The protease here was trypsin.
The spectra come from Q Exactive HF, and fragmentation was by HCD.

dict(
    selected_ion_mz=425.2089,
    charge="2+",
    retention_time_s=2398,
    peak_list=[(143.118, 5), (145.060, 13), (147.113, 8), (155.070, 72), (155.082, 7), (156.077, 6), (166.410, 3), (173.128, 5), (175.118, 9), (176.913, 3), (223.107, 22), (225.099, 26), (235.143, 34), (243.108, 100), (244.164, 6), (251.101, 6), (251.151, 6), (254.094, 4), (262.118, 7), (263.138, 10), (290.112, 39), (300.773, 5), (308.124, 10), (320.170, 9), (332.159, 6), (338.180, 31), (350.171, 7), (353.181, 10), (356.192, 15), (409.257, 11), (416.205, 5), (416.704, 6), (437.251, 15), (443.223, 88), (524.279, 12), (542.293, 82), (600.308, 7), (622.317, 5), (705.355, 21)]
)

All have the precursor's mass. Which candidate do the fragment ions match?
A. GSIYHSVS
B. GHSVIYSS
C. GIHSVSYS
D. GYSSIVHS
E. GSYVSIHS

Option E, GSYVSIHS. The matched b and y ions number 3 for A, 0 for B, 0 for C, 3 for D and 8 for E.

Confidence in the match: secure, 99%
Ions assigned: 243.11 y2 +HS; 356.19 y3 +I; 443.22 y4 +S; 542.29 y5 +V; 705.36 y6 +Y; 353.18 y6++; 145.06 b2 +GS; 308.12 b3 +Y; 225.10 y2-H2O; 338.18 y3-H2O; 524.28 y5-H2O; 290.11 b3-H2O; 416.21 precursor-H2O++; 223.11 internal SY-CO; 235.14 internal YV-CO; 251.10 internal SY; 251.15 internal IH; 263.14 internal YV; 332.16 internal SYV-H2O; 350.17 internal SYV; 437.25 internal VSIH; 416.70 precursor-H2O++ iso1